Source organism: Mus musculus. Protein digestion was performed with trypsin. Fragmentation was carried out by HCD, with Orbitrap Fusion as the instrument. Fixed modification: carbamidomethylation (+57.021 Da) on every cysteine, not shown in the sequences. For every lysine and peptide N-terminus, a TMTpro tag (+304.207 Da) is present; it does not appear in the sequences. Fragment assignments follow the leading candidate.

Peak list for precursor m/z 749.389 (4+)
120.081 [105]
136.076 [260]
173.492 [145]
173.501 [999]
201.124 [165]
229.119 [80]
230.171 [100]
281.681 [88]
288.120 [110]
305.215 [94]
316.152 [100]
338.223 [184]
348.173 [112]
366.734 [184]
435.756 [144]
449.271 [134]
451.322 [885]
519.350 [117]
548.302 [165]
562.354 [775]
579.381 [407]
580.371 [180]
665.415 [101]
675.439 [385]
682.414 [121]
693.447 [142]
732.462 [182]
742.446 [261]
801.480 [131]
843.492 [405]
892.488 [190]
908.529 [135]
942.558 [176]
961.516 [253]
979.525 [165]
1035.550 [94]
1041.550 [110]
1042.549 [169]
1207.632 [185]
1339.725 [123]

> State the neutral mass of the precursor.
2993.527 Da, from (m/z − 1.00728) × 4.

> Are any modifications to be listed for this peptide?
No, nothing to report.

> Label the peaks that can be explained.
y1 +K = 451.322, y2 +Q = 579.381, y3 +Y = 742.446, y4 +T = 843.492, y5 +V = 942.558, b2 +GS = 449.271, b3 +L = 562.354, b4 +L = 675.439, b5 +G = 732.462, b6 +C = 892.488, b7 +S = 979.525, b9 +ID = 1207.632, y2-17^2 = 281.681, b7-18 = 961.516, internal SL = 201.124, internal ID = 229.119, internal SEA = 288.120, internal SID = 316.152, Imm-Y = 136.076, tag ion = 305.215

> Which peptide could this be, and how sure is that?
1) GSLLGCSIDITSAADSEAVTYQK, 0.90

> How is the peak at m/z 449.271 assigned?
The ion b2 accounts for m/z 449.271: the first 2 residues (GS), charge 1+.

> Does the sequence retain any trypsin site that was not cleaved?
Zero.

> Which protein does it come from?
Calpain-2 catalytic subunit (Capn2, O08529), residues 235 to 257; it is shared, with other genes numbering 1.